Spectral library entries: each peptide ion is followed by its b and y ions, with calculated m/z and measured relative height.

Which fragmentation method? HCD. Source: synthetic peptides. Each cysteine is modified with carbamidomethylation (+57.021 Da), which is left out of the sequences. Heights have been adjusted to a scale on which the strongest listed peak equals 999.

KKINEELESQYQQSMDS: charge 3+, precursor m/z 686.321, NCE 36
picco 106.050: 551 (y1)
picco 129.102: 999 (b2 2+)
picco 221.077: 742 (y2)
picco 257.197: 73 (b2)
picco 352.117: 72 (y3)
picco 370.281: 75 (b3)
picco 371.708: 40 (b6 2+)
picco 428.250: 51 (b7 2+)
picco 439.149: 27 (y4)
picco 484.324: 34 (b4)
picco 492.772: 75 (b8 2+)
picco 536.288: 71 (b9 2+)
picco 600.317: 166 (b10 2+)
picco 613.367: 80 (b5)
picco 681.849: 93 (b11 2+)
picco 742.409: 160 (b6)
picco 745.878: 103 (b12 2+)
picco 809.907: 43 (b13 2+)
picco 853.423: 62 (b14 2+)
picco 855.493: 120 (b7)
picco 984.536: 120 (b8)
picco 1071.568: 74 (b9)
picco 1199.627: 83 (b10)
picco 1362.690: 30 (b11)

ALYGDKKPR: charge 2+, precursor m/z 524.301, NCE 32
picco 175.119: 550 (y1)
picco 185.128: 172 (b2)
picco 272.172: 711 (y2)
picco 350.709: 210 (y6 2+)
picco 432.240: 999 (y7 2+)
picco 488.782: 186 (y8 2+)
picco 528.362: 243 (y4)
picco 643.389: 126 (y5)
picco 700.410: 481 (y6)
picco 863.473: 688 (y7)

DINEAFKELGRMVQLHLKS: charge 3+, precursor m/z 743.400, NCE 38
picco 106.050: 170 (y1)
picco 229.118: 999 (b2)
picco 234.145: 958 (y2)
picco 343.161: 489 (b3)
picco 347.229: 285 (y3)
picco 472.204: 233 (b4)
picco 484.288: 145 (y4)
picco 543.241: 110 (b5)
picco 702.851: 120 (b12 2+)
picco 705.898: 391 (y12 2+)
picco 816.414: 308 (b14 2+)
picco 843.480: 369 (y14 2+)
picco 872.956: 212 (b15 2+)
picco 878.998: 338 (y15 2+)
picco 941.486: 235 (b16 2+)
picco 943.519: 229 (y16 2+)
picco 1000.541: 288 (y17 2+)

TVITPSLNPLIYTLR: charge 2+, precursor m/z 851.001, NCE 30
picco 175.119: 153 (y1)
picco 201.123: 626 (b2)
picco 314.207: 269 (b3)
picco 415.255: 195 (b4)
picco 552.314: 113 (y4)
picco 643.877: 389 (y11 2+)
picco 694.401: 158 (y12 2+)
picco 875.535: 390 (y7)
picco 989.578: 216 (y8)
picco 1189.694: 104 (y10)
picco 1286.747: 999 (y11)
picco 1387.794: 228 (y12)
picco 1500.878: 78 (y13)

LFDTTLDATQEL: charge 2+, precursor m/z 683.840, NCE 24
picco 132.102: 999 (y1)
picco 261.145: 470 (y2)
picco 376.187: 362 (b3)
picco 389.203: 511 (y3)
picco 477.234: 374 (b4)
picco 490.251: 627 (y4)
picco 561.288: 343 (y5)
picco 578.282: 413 (b5)
picco 676.315: 577 (y6)
picco 691.366: 714 (b6)
picco 789.399: 289 (y7)
picco 806.393: 493 (b7)
picco 877.430: 693 (b8)
picco 978.478: 365 (b9)
picco 1106.521: 562 (y10)
picco 1106.536: 562 (b10)
picco 1235.579: 440 (b11)

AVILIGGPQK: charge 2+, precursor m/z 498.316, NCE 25
picco 147.113: 83 (y1)
picco 171.113: 425 (b2)
picco 275.171: 7 (y2)
picco 284.197: 643 (b3)
picco 300.179: 32 (y6 2+)
picco 356.721: 17 (y7 2+)
picco 372.224: 74 (y3)
picco 397.281: 498 (b4)
picco 413.263: 230 (y8 2+)
picco 429.246: 230 (y4)
picco 462.797: 7 (y9 2+)
picco 486.267: 999 (y5)
picco 510.365: 118 (b5)
picco 567.386: 55 (b6)
picco 599.351: 933 (y6)
picco 624.408: 14 (b7)
picco 712.435: 720 (y7)
picco 825.519: 510 (y8)
picco 849.519: 19 (b9)

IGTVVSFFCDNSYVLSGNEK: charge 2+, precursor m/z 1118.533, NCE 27
picco 147.113: 56 (y1)
picco 171.113: 43 (b2)
picco 272.160: 401 (b3)
picco 276.155: 58 (y2)
picco 371.229: 421 (b4)
picco 390.198: 87 (y3)
picco 447.220: 311 (y4)
picco 470.297: 245 (b5)
picco 534.252: 917 (y5)
picco 557.329: 64 (b6)
picco 647.336: 859 (y6)
picco 704.398: 101 (b7)
picco 746.404: 346 (y7)
picco 766.838: 56 (y13 2+)
picco 909.468: 191 (y8)
picco 933.422: 56 (y16 2+)
picco 996.500: 191 (y9)
picco 1110.543: 367 (y10)
picco 1126.524: 66 (b10)
picco 1225.570: 279 (y11)
picco 1240.567: 49 (b11)
picco 1385.600: 707 (y12)
picco 1532.669: 899 (y13)
picco 1589.730: 67 (b14)
picco 1679.737: 466 (y14)
picco 1702.815: 63 (b15)
picco 1766.769: 999 (y15)
picco 1865.837: 297 (y16)